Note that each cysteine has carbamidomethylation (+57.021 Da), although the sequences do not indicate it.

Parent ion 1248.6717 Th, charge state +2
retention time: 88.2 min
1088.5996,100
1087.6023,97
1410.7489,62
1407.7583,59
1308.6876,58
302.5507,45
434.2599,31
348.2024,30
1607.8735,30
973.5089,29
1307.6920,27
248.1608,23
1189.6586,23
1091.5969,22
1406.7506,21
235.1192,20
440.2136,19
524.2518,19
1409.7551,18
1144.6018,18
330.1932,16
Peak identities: [(1088.5996, "y11+i"), (1087.6023, "y11"), (434.2599, "y4"), (348.2024, "b3"), (973.5089, "b9-H2O"), (1307.6920, "y13"), (248.1608, "y2"), (1189.6586, "b11"), (1406.7506, "y14"), (235.1192, "PH internal"), (440.2136, "PLGGD internal"), (1409.7551, "b13"), (330.1932, "b3-H2O")]
Ranking: {"LPHLQDSVTVVGYPLGGDTISVTK": "90%"}
Mods: none
Calculated mass: 2495.3272 Da
Precursor error: +0.7 ppm
Matched intensity: 59%
Backbone bonds with an ion: 6 of 23
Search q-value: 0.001
Protein match: Protease Do-like 2, chloroplastic (KK1_010768, A0A151TWT3)
Protein positions: 210-233
Observed mass: 2495.329 Da

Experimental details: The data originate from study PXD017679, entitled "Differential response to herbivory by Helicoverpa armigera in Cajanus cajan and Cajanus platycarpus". Sample origin: Cajanus cajan. Sample conditions: material: leaf. Digestion was done with trypsin. Instrument for these spectra: Q Exactive HF.